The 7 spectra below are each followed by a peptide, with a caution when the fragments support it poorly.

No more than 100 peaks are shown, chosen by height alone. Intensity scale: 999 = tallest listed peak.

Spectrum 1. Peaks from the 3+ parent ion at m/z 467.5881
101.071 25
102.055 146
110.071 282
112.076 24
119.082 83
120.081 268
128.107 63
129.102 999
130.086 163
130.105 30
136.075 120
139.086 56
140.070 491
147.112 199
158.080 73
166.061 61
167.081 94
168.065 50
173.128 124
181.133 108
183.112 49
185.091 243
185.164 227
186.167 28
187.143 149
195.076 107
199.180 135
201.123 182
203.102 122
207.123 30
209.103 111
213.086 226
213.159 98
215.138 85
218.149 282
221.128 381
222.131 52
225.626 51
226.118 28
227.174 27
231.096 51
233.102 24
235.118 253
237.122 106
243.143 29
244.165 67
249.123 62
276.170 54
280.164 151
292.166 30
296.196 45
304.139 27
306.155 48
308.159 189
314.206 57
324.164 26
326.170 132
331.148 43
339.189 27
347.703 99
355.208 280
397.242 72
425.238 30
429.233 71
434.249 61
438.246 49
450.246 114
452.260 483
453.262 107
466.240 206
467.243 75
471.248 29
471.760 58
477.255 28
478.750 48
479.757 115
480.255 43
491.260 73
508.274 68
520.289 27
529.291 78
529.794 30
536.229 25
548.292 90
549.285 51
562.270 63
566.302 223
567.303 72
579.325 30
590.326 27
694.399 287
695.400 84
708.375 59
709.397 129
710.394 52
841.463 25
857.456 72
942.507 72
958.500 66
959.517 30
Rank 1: none found

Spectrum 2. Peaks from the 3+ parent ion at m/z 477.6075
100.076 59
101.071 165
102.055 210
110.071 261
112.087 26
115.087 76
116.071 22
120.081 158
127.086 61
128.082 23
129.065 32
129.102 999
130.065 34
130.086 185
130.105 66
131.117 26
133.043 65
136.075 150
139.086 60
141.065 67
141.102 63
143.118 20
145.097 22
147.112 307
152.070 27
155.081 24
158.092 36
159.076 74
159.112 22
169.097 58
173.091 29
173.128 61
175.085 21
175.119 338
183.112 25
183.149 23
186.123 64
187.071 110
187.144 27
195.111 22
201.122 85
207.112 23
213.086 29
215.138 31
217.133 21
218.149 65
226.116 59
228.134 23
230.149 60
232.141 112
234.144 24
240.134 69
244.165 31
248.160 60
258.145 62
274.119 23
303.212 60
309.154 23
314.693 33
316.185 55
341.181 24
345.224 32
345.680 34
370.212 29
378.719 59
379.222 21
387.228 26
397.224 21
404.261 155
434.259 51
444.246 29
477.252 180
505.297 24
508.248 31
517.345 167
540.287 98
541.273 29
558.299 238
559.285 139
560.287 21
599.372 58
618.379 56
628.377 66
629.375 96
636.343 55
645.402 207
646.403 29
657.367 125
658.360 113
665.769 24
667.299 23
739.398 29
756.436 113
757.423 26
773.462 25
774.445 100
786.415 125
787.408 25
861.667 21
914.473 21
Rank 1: NRVSTVQ[Deamidated]QLTKR
Confidence: 0.95
Calculated monoisotopic mass: 1429.8001 Da | Residues whose order the peaks leave open: N1-T5
Peak identities:
mz,ion
101.071,Q immonium
112.087,R-17 immonium
158.092,y1-17
175.119,y1
303.212,y2
314.693,y5-17^2
378.719,y6-18^2
379.222,y6-18^2+i
404.261,y3
517.345,y4
540.287,b5-18
541.273,b5-17
558.299,b5
628.377,y5-17
629.375,a6
645.402,y5
646.403,y5+i
657.367,b6
756.436,y6-18
757.423,y6-17
774.445,y6
786.415,b7
914.473,b8

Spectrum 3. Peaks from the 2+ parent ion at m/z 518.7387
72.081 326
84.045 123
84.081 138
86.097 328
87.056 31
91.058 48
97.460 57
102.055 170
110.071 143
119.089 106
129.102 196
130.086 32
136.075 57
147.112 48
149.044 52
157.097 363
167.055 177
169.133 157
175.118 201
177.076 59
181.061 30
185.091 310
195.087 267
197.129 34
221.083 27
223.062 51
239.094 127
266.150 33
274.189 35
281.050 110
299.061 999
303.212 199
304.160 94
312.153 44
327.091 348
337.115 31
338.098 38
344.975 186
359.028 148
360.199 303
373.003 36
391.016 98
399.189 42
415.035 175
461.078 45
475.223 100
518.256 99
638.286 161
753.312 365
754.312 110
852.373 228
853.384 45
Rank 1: SPVDYN[Deamidated]GQR
Confidence: 0.98
Calculated monoisotopic mass: 1035.4621 Da | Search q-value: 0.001 | Taxon: Aedes aegypti | Residues whose order the peaks leave open: S1-P2, G7-Q8
Peak identities:
mz,ion
72.081,V immonium
84.045,Q-17 immonium
136.075,Y immonium
157.097,a2
175.118,y1
185.091,b2
266.150,b3-18
312.153,internal PVD
360.199,y3
399.189,b4
475.223,y4
638.286,y5
753.312,y6
754.312,y6+i
852.373,y7
853.384,y7+i

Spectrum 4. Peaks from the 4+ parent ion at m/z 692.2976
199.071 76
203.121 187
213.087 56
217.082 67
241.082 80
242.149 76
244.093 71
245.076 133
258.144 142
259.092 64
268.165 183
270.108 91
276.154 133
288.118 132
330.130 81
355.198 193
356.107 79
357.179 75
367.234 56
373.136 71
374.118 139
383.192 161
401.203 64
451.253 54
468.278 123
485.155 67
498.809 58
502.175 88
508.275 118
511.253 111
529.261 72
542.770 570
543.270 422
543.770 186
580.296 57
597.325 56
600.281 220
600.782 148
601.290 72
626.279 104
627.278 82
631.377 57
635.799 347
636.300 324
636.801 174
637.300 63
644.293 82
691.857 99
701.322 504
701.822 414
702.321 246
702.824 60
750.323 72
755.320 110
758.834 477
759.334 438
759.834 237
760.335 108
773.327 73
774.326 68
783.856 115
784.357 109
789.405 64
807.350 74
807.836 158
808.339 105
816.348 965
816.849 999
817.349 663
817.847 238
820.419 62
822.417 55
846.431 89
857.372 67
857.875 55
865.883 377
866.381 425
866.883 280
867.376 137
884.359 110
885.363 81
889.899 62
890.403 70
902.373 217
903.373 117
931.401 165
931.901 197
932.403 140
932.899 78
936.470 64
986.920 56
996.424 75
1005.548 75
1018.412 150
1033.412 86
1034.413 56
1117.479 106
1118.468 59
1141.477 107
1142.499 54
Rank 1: ESAVQDEEM[Oxidation]VDDMAEMNLDEHRR as its M+1 isotope
Confidence: 0.90
Calculated monoisotopic mass: 2764.1375 Da | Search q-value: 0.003 | Taxon: Aedes aegypti | Residues whose order the peaks leave open: E1-S2, V4-M9, E15-D19, H21-R23
Peak identities:
mz,ion
199.071,b2-18
217.082,b2
258.144,internal SAV
270.108,b3-18
288.118,b3
330.130,internal VDD
356.107,internal DEE-18
373.136,internal QDE
374.118,internal DEE
451.253,y3-17
468.278,y3
502.175,internal QDEE
580.296,y4-17
597.325,y4
600.281,y9^2
600.782,y9^2+i
635.799,y10^2
636.300,y10^2+i
636.801,y10^2+2i
637.300,y10^2+3i
701.322,y11^2
701.822,y11^2+i
702.321,y11^2+2i
702.824,y11^2+3i
750.323,y12-17^2
758.834,y12^2
759.334,y12^2+i
759.834,y12^2+2i
760.335,y12^2+3i
807.350,y13-18^2
807.836,y13-17^2
808.339,y13-17^2+i
816.348,y13^2
816.849,y13^2+i
817.349,y13^2+2i
817.847,y13^2+3i
857.372,y14-17^2
857.875,y14-17^2+i
865.883,y14^2
866.381,y14^2+i
866.883,y14^2+2i

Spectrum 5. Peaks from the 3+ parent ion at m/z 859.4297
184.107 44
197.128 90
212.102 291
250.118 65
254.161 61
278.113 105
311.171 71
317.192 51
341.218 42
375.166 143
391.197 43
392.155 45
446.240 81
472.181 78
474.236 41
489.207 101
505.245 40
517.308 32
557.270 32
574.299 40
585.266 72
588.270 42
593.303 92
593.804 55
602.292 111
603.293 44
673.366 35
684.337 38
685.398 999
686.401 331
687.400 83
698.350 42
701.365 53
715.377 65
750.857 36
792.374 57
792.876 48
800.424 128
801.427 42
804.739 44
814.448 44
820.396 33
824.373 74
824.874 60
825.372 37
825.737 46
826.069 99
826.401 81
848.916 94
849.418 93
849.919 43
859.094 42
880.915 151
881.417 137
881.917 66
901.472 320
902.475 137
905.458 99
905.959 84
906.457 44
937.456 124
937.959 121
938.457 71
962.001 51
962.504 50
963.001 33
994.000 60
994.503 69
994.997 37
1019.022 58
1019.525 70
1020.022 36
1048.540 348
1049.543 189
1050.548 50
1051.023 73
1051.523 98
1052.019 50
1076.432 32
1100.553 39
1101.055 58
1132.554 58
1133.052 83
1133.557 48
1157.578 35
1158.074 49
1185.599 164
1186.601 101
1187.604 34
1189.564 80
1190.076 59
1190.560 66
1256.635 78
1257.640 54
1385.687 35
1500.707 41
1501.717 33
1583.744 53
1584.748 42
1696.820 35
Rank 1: VPNYNLIIM[Oxidation]DEAHFTDPASIAAR as its M+2 isotope
Confidence: 0.99
Calculated monoisotopic mass: 2573.2584 Da | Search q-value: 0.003 | Residues whose order the peaks leave open: P17-A18, S19-I20, A21-R23
Peak identities:
mz,ion
184.107,internal PN-28
197.128,b2
212.102,internal PN
250.118,internal NY-28
278.113,internal NY
311.171,b3
317.192,y3
341.218,internal NLI
375.166,internal PNY
391.197,internal YNL
392.155,internal NYN
446.240,a4
474.236,b4
489.207,internal PNYN
517.308,y5
588.270,b5
593.303,y11^2
593.804,y11^2+i
602.292,internal PNYNL
603.293,internal PNYNL+i
673.366,a6
684.337,b6-17
685.398,y7
686.401,y7+i
687.400,y7+2i
701.365,b6
715.377,internal PNYNLI
750.857,y14^2
792.374,y15-64^2
792.876,y15-64^2+i
800.424,y8
801.427,y8+i
814.448,b7
824.373,y15^2
824.874,y15^2+i
825.372,y15^2+2i
825.737,y22^3
826.069,y22^3+i
826.401,y22^3+2i
848.916,y16-64^2
849.418,y16-64^2+i
849.919,y16-64^2+2i
880.915,y16^2
881.417,y16^2+i
881.917,y16^2+2i
901.472,y9
902.475,y9+i
905.458,y17-64^2
905.959,y17-64^2+i
906.457,y17-64^2+2i
937.456,y17^2
937.959,y17^2+i
938.457,y17^2+2i
962.001,y18-64^2
962.504,y18-64^2+i
963.001,y18-64^2+2i
994.000,y18^2
994.503,y18^2+i
994.997,y18^2+2i
1019.022,y19-64^2
1019.525,y19-64^2+i
1020.022,y19-64^2+2i
1048.540,y10
1049.543,y10+i
1050.548,y10+2i
1051.023,y19^2
1051.523,y19^2+i
1052.019,y19^2+2i
1100.553,y20-64^2
1101.055,y20-64^2+i
1132.554,y20^2
1133.052,y20^2+i
1133.557,y20^2+2i
1157.578,y21-64^2
1158.074,y21-64^2+i
1185.599,y11
1186.601,y11+i
1187.604,y11+2i
1189.564,y21^2
1190.076,y21^2+i
1256.635,y12
1257.640,y12+i
1385.687,y13
1500.707,y14
1501.717,y14+i
1583.744,y15-64
1584.748,y15-64+i
1696.820,y16-64

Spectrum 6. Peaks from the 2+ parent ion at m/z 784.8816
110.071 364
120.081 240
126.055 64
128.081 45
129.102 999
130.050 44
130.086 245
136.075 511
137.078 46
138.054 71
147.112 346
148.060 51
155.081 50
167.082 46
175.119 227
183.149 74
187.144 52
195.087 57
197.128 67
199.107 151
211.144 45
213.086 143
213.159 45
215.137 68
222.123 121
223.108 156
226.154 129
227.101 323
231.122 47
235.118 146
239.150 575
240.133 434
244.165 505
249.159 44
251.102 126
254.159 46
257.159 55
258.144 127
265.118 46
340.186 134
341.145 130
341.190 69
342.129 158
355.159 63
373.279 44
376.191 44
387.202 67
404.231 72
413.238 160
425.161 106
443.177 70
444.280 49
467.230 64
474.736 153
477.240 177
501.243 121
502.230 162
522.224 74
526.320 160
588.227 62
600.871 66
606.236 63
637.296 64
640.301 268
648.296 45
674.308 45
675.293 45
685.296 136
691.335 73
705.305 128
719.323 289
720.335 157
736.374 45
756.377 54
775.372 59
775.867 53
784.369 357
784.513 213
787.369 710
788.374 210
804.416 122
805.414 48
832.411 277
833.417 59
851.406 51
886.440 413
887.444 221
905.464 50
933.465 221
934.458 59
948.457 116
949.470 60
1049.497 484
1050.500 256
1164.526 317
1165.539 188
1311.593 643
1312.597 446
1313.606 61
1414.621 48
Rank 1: QKFDYVFYTGSGR as its M+1 isotope
Confidence: 0.99
Calculated monoisotopic mass: 1566.7467 Da | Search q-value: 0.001 | Residues whose order the peaks leave open: Q1-K2, G10-G12
Peak identities:
mz,ion
120.081,F immonium
136.075,Y immonium
137.078,Y immonium+i
175.119,y1
239.150,b2-18
240.133,b2-17
257.159,b2
376.191,y4
387.202,b3-17
404.231,b3
477.240,y5
501.243,b4-18
502.230,b4-17
640.301,y6
775.372,p-18^2
775.867,p-18^2+i
787.369,y7
788.374,y7+i
886.440,y8
887.444,y8+i
1049.497,y9
1050.500,y9+i
1164.526,y10
1165.539,y10+i
1311.593,y11
1312.597,y11+i
1313.606,y11+2i

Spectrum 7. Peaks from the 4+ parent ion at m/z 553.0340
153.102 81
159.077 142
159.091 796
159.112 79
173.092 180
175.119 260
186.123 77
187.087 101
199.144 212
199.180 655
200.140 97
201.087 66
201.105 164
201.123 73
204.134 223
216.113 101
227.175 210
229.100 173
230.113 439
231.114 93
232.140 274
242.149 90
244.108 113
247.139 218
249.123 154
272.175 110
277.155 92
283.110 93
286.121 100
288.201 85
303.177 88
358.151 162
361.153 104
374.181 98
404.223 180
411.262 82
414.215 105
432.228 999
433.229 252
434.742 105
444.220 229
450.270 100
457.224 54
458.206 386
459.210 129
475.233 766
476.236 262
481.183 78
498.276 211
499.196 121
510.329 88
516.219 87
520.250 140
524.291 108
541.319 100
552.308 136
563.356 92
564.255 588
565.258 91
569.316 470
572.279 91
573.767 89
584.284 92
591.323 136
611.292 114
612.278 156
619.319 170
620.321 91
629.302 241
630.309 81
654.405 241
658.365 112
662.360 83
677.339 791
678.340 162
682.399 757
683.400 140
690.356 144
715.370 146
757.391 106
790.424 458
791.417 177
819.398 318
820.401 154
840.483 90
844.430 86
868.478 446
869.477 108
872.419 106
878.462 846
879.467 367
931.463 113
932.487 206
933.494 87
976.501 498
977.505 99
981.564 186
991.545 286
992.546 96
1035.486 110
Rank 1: RDFTVAELLQYDGKQPDGR as its M+1 isotope
Confidence: 0.85
Calculated monoisotopic mass: 2207.0971 Da | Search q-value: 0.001 | Taxon: Aedes aegypti | Residues whose order the peaks leave open: R1-T4, L9-Q10, G13-K14, P16-D17
Peak identities:
mz,ion
175.119,y1
232.140,y2
444.220,y4
520.250,b4
572.279,y5
573.767,y10-17^2
591.323,a5
619.319,b5
620.321,b5+i
662.360,a6
690.356,b6
757.391,y7
819.398,b7
820.401,b7+i
872.419,y8
932.487,b8
933.494,b8+i
1035.486,y9

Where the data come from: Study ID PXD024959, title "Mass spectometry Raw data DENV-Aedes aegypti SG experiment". Species in the dataset: Aedes aegypti and Dengue virus. The study looks for Aedes aegypti salivary gland proteins that bind dengue virus particles. Sucrose-purified DENV2 virions were incubated with or without salivary gland extract, re-purified on a sucrose gradient and analysed by LC-MS/MS in three biological replicates. Candidate binders were then tested by RNAi in cells and mosquitoes. Peptides were generated by digestion with trypsin.